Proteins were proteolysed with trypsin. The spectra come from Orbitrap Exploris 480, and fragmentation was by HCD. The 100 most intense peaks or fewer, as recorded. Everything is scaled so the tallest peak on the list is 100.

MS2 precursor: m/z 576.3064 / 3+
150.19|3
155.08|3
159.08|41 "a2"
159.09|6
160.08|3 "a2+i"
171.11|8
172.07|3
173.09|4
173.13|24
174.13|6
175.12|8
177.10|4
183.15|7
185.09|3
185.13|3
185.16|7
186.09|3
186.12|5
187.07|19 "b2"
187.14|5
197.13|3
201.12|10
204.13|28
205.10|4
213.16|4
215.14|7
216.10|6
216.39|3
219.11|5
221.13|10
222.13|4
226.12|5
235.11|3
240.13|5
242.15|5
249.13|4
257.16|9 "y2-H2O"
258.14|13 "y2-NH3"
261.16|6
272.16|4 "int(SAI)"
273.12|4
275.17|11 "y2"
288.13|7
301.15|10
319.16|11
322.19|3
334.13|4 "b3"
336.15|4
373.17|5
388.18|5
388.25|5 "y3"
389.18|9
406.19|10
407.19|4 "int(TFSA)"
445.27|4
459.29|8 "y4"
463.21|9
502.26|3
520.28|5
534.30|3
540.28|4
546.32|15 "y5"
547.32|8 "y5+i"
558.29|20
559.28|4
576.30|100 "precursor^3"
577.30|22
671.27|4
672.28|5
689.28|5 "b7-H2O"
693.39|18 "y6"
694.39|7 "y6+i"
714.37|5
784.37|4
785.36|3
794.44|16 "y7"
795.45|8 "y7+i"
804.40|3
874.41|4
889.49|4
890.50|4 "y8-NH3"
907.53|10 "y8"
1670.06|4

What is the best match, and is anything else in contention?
{"DAFGNTTILTFSAIQK": 0.99}

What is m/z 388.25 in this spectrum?
The ion y3 gives the peak at m/z 388.25; it corresponds to the last 3 residues (IQK), charge 1+.

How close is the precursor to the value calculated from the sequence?
Theoretical m/z = 576.3052, thus error = +2.1 ppm.

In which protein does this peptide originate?
Outer-membrane lipoprotein carrier protein (lolA, Q1LQK4), residues 177 to 192.

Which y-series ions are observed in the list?
y2, y3, y4, y5, y6, y7 and y8.